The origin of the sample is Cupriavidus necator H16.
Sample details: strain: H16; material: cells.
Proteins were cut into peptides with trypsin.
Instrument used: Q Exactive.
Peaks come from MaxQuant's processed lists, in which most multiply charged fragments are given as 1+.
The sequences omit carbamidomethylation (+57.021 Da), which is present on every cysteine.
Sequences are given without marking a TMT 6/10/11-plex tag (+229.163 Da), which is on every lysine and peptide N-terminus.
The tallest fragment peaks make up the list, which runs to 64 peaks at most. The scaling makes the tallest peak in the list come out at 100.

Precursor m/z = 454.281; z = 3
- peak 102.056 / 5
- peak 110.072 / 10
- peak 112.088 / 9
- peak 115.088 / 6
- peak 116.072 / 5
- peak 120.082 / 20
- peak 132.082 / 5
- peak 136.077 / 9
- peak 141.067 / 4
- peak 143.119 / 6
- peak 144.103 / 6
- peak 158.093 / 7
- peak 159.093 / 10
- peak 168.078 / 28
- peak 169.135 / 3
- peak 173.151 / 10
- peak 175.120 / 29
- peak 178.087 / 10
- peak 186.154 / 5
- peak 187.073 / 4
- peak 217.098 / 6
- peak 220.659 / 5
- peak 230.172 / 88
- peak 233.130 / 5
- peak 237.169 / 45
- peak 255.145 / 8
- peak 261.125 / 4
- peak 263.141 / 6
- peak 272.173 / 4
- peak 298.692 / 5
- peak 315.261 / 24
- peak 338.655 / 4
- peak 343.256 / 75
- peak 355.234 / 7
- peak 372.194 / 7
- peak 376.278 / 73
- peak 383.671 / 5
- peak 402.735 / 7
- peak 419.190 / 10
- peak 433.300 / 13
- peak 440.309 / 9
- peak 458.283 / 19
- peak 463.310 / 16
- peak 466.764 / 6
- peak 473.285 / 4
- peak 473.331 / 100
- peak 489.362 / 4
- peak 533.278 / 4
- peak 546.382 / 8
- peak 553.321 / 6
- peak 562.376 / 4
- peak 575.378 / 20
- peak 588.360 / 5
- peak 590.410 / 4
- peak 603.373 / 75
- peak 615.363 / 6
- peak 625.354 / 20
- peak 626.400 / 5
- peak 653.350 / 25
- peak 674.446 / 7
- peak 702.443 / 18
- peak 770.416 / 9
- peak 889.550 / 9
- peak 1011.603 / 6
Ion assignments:
376.28: y_1 +K
473.33: y_2 +P
237.17: y_2++
588.36: y_3 +N[Deamidated]
343.26: b_1 +I
440.31: b_2 +P
603.37: b_3 +Y
702.44: b_4 +V
315.26: a_1
575.38: a_3
674.45: a_4
187.07: int AN[Deamidated]
233.13: int PY-CO
261.13: int PY
263.14: int YV
136.08: immonium Y
230.17: whole tag
Candidates, best first:
1. IPYVAN[Deamidated]PK | very high, 99%
PTMs: deamidation on N6
Monoisotopic mass: 1359.8168 Da
Share of listed intensity explained: 58%
Backbone bonds with an ion: 7 of 7
Protein: Glutamine synthetase (glnA1, Q0K990)
Protein's organism: Cupriavidus necator